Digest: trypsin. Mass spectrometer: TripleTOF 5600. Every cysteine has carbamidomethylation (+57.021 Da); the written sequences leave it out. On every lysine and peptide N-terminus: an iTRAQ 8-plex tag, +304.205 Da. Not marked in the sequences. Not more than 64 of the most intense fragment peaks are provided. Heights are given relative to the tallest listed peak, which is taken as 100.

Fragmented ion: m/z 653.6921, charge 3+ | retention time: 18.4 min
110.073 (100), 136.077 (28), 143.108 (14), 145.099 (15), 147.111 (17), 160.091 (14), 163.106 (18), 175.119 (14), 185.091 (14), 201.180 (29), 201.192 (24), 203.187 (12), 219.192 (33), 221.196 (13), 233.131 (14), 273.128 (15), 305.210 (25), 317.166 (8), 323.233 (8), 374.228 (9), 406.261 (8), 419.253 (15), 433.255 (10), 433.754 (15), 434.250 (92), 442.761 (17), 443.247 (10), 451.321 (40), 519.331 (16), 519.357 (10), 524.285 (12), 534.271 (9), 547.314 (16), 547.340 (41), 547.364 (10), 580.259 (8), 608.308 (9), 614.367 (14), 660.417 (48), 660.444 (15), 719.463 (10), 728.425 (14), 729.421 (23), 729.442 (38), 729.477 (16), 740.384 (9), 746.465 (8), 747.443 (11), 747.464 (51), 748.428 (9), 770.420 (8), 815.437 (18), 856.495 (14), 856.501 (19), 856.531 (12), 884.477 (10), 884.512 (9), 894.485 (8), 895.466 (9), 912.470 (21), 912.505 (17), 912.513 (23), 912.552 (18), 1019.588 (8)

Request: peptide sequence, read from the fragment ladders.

The precursor ion at m/z 653.6921 carries charge 3+, so its neutral mass is 1958.054 Da.

Stepping through the y ions from the C-terminus, beginning from water plus a proton (19.018):
y1 451.321: +432.303 = K(+304.21)
y3 728.425: +277.104 = perhaps N + Y (order unknown)
y5 912.513: +184.088 = perhaps P + S (order unknown)
MH+ minus the last y ion: 1046.55 = an unresolved gap

b ladder, starting at 1.007 for a proton, read from the N-terminus:
b1 434.250: +433.243 = E with the terminal +304.21
b2 547.340: +113.090 = L/I
b3 660.417: +113.077 = L/I
b4 747.464: +87.047 = S
b5 884.512: +137.048 = H

Across the two ladders, b 884.512 to the complement of y 912.513: 163.04 = Y

Putting the steps together: ELLSHY<184.088><277.104>K. This is not a full sequence. L stands for leucine or isoleucine, which have the same mass.

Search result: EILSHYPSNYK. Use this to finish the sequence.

PS weighs 184.085, for the gap of 184.088.
NY weighs 277.106, for the gap of 277.104.
The whole peptide comes to 1958.072 Da, against 1958.054 measured.

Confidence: 0.99
Peaks accounted for: {"110.07": "Imm-H", "136.08": "Imm-Y", "185.09": "int. PS", "406.26": "a1", "433.75": "b5-H2O++", "434.25": "b1", "442.76": "b5++", "451.32": "y1", "524.29": "b6++", "547.34": "b2", "660.42": "b3", "719.46": "a4", "728.43": "y3", "729.44": "b4-H2O", "747.46": "b4", "884.51": "b5", "894.49": "y5-H2O", "895.47": "y5-NH3", "912.51": "y5"}